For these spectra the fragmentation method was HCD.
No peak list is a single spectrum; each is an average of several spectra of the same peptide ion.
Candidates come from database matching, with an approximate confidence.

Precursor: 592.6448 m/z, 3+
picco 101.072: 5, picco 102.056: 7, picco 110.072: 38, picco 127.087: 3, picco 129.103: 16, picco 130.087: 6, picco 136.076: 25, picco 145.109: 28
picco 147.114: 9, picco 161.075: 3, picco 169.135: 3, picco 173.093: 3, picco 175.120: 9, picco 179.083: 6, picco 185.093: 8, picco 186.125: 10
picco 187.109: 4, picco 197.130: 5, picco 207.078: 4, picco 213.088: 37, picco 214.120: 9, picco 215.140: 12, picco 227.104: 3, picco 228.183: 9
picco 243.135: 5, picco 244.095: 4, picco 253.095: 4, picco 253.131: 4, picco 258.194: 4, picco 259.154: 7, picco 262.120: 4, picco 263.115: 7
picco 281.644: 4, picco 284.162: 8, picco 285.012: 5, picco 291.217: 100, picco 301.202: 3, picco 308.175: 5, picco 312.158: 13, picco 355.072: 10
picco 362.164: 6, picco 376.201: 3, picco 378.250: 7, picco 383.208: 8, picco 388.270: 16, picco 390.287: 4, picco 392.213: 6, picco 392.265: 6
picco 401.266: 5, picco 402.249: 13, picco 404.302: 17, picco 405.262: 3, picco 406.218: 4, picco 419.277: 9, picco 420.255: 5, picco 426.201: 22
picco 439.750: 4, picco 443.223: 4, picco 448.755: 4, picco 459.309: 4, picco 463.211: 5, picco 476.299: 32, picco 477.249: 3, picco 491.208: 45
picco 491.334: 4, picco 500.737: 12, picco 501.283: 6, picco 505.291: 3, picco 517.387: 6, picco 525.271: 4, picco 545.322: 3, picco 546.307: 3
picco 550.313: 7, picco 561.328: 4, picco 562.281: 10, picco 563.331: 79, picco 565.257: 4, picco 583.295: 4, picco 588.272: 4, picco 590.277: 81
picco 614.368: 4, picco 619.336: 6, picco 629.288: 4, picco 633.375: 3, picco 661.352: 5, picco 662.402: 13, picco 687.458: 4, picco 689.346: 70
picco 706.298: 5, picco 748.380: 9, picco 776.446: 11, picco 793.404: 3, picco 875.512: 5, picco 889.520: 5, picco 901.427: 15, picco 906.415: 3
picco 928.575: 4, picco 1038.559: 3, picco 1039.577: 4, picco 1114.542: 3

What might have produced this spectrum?
* [iTRAQ4plex]-GC[Carbamidomethyl]EVVPDVNVSGQK[iTRAQ4plex] (confident)

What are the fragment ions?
[(291.217, "y1"), (590.277, "b4"), (563.331, "y4"), (689.346, "b5"), (491.208, "b3"), (213.088, "internal PD"), (476.299, "y3"), (145.109, "whole tag"), (426.201, "internal PDVN"), (901.427, "b7"), (402.249, "y2-NH3"), (312.158, "internal VPD"), (662.402, "y5"), (776.446, "y6"), (562.281, "a4"), (186.125, "internal VN-CO"), (419.277, "y2"), (214.120, "internal VN"), (185.093, "internal PD-CO"), (102.056, "Imm-E"), (362.164, "b2"), (661.352, "a5"), (197.130, "internal VP"), (401.266, "y2-H2O"), (463.211, "a3"), (875.512, "y7"), (101.072, "Imm-Q"), (525.271, "internal PDVNV"), (187.109, "internal VS"), (169.135, "internal VP-CO"), (545.322, "y4-H2O"), (546.307, "y4-NH3"), (1114.542, "b9")]

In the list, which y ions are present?
y1, y2, y3, y4, y5, y6 and y7.

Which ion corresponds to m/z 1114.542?
The annotation at m/z 1114.542 is b9, which stands for the first 9 residues (GCEVVPDVN), charge 1+.

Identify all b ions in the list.
b2, b3, b4, b5, b7 and b9.